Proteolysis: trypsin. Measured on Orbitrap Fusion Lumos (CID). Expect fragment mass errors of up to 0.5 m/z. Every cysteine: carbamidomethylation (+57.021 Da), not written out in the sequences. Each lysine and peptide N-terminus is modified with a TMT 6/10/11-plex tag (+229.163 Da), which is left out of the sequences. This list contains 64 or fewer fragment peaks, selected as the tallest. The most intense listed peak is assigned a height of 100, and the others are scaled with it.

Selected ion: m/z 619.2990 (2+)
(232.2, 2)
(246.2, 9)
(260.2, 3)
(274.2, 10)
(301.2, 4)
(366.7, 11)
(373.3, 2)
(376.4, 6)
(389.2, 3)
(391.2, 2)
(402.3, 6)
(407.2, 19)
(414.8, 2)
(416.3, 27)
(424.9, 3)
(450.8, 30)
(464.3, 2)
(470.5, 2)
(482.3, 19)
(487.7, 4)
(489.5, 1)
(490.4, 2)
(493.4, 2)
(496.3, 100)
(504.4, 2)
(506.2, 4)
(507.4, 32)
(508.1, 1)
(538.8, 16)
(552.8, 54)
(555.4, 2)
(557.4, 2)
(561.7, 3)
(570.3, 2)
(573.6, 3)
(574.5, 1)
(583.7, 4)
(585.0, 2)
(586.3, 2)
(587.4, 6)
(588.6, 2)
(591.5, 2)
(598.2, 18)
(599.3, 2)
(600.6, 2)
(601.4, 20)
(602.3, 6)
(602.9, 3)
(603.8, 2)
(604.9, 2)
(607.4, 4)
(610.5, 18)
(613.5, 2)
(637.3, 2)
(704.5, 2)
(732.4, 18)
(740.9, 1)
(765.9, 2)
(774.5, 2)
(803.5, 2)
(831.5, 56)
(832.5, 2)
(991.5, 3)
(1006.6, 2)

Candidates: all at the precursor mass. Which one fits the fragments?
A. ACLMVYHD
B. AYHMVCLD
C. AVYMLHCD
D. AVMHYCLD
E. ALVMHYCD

Which one? B, AYHMVCLD. The matched b and y ions number 4 for A, 14 for B, 2 for C, 8 for D and 3 for E.

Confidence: very strong, 99%
Peak identities:
y3 407.2
y4 506.2
y5 637.3
y6 774.5
b1 301.2
b2 464.3
b3 601.4
b4 732.4
b4++ 366.7
b5 831.5
b5++ 416.3
b6 991.5
b6++ 496.3
b7++ 552.8
y3-H2O 389.2
precursor-H2O++ 610.5
b3 isotope 602.3
b5 isotope 832.5